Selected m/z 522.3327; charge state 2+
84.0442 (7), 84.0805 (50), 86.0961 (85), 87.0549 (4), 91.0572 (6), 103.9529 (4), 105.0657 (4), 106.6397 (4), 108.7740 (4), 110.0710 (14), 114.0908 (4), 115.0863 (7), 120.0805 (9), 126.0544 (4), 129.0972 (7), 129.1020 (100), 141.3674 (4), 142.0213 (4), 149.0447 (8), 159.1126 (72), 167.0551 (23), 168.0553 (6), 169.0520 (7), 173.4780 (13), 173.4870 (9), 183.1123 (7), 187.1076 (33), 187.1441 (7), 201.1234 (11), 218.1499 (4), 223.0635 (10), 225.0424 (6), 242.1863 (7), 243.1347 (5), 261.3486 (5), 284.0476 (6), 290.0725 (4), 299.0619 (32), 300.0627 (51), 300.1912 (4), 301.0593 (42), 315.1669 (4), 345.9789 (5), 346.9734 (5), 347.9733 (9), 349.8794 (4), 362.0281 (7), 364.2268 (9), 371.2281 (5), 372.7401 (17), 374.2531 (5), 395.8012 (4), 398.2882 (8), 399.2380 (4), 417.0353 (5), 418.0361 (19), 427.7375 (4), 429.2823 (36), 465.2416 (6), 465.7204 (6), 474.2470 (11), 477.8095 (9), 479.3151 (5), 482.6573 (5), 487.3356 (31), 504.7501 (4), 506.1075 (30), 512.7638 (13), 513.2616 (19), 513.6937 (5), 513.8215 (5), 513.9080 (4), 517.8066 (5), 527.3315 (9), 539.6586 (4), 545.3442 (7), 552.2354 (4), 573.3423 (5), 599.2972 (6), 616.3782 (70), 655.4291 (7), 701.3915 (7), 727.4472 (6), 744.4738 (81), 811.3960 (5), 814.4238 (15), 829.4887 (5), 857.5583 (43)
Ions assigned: [(218.1499, "y2"), (374.2531, "y3"), (487.3356, "y4"), (616.3782, "y5"), (744.4738, "y6"), (372.7401, "y6++"), (857.5583, "y7"), (429.2823, "y7++"), (187.1076, "b2"), (300.1912, "b3"), (477.8095, "b8++"), (201.1234, "y2-NH3"), (727.4472, "y6-NH3"), (364.2268, "y6-NH3++"), (159.1126, "a2"), (513.8215, "prec-NH3++"), (242.1863, "internal IK"), (243.1347, "internal EL"), (371.2281, "internal IKE"), (398.2882, "internal LRK"), (399.2380, "internal ELR"), (527.3315, "internal KELR"), (84.0442, "immonium E-H2O"), (84.0805, "immonium K-NH3"), (86.0961, "immonium L/I")]
Call: SVIKELRKA
Probability correct: 99%
Alternative assignments: none in contention
Formula: C46H86N14O13
Matched intensity: 48%
Bond coverage: 7 of 8
Source protein: Mitotic-spindle organizing protein 1 (MZT1, Q08AG7)
Taxon: Homo sapiens
Neutral mass: 1042.651 Da
Residues the ladder does not order: S1-V2

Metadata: The sample was obtained from Homo sapiens. Conditions of this sample: run type: fraction series; strain: SK-N-MC expressing HLA-A*02:01; material: cells; health: Ewing sarcoma; treatment: interferon gamma; dose: 100 IU/mL; time: 24 h; extract: HLA class I peptides (bb7.2 immunoprecipitation); fraction: 4. Keep in mind that nobody digested this sample with a protease before measuring it. How were the spectra acquired? On Orbitrap Fusion, using HCD.